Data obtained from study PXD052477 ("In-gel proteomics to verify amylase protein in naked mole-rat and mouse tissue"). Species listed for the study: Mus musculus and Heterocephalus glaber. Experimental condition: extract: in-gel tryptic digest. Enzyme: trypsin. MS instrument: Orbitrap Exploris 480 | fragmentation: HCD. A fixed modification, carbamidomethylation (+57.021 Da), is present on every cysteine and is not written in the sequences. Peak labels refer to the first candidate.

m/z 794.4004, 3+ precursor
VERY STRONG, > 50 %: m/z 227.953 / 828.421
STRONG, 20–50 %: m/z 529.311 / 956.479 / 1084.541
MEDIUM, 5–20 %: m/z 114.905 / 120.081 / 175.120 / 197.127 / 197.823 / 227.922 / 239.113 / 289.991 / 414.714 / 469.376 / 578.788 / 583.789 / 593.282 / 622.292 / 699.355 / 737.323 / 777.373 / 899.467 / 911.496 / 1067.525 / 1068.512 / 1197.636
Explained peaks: y1 +R at 175.120, y5 at 529.311, y8 +PSD at 828.421, y8++ at 414.714, y9 +A at 899.467, y10 +G at 956.479, y11 +Q at 1084.541, y12 +I at 1197.636, y20+++ at 699.355, b6 at 622.292, b7 +D at 737.323, y11-NH3 at 1067.525, b11-H2O++ at 583.789, F immonium at 120.081
Call: LGDQHADKAFTIQGAPSDSGPLR (prob. 90%)
Mass error: +0.9 ppm | Share of listed intensity explained: 58% | Bond coverage: 10 of 22 | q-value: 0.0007